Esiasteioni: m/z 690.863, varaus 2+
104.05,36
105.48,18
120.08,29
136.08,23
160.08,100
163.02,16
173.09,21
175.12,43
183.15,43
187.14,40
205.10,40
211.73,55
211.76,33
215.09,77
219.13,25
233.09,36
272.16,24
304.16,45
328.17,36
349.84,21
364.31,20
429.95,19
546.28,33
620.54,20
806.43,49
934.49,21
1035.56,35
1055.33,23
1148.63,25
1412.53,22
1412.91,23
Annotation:
| m/z | ion |
|---|---|
| 215.09 | b2-H2O |
| 806.43 | y6 |
| 304.16 | y2 |
| 175.12 | y1 |
| 205.10 | a2 |
| 233.09 | b2 |
| 104.05 | imm. M |
| 328.17 | b3-H2O |
| 1035.56 | y8 |
| 546.28 | y4 |
| 120.08 | imm. F |
| 1148.63 | y9 |
| 934.49 | y7 |
Best candidate: MTLTQFLIEER
Certainty: secure, 99%
Not ruled out: none
Modifications: none; Molecular formula: C61H101N15O19S; Theoretical neutral mass: 1379.7119 Da; Matched intensity: 48%; Observed mass: 1379.711 Da; Residues the ladder does not order: M1-T2, F6-L7, I8-E9

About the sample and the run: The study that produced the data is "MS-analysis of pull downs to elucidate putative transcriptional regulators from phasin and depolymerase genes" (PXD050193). The specimen is from Cupriavidus necator H16. Promoter pull-down assays with crude protein extracts of a Ralstonia eutropha (Cupriavidus necator) H16-derived PHA copolymer-producing strain were used to find putative transcriptional regulators of the phasin gene phaP1 and the depolymerase genes phaZ3 and phaZ5. Extracts came from the growth phase (24 h, basal PHA) and the PHA-accumulation phase (72 h) on canola oil. Experimental condition: strain: Re2058/pCB113 (derived from H16); material: promoter pull-down eluate from crude protein extract; medium: mineral salts medium with canola oil and urea; treatment: promoter DNA pull-down. The protease used was trypsin. Spectra from Q Exactive HF. Processing: isotope clusters collapsed and converted to charge 1; other peaks left as measured.